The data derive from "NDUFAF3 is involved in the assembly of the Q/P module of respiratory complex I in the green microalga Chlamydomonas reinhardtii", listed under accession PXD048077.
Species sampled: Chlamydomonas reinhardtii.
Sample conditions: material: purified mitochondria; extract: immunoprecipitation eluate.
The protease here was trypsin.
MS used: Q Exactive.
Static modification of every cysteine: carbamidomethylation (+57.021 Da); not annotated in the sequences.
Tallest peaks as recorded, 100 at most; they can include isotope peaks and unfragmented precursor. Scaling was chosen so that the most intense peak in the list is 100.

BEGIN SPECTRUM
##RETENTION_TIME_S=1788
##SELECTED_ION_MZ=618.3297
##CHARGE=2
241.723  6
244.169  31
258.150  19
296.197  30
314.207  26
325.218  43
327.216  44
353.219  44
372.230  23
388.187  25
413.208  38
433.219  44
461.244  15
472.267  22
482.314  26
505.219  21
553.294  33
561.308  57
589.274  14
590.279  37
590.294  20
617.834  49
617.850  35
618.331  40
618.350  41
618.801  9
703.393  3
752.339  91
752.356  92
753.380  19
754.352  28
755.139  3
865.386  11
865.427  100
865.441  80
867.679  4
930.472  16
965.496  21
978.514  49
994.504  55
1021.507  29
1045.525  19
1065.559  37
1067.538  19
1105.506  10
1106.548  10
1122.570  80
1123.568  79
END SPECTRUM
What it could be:
1. IGSLLYEDTPK: 99%
Modifications: none | Formula: C56H90N12O19 | Precursor mass error: +0.3 ppm | Bonds covered: 7 of 10 | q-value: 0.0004 | Protein match: Uncharacterized protein (CHLRE_05g240450v5, A8J850) | Position in protein: 81-91 | Species: Chlamydomonas reinhardtii | Precursor neutral mass: 1234.645 Da
Fragment assignments:
- 244.169: y2+
- 258.150: b3+
- 296.197: SLL-H2O internal
- 314.207: SLL internal
- 353.219: b4-H2O+
- 433.219: y7++
- 589.274: y5+
- 618.331: precursor++
- 752.339: y6+
- 865.427: y7+
- 978.514: y8+
- 1065.559: y9+
- 1122.570: y10+
- 1123.568: y10+ 13C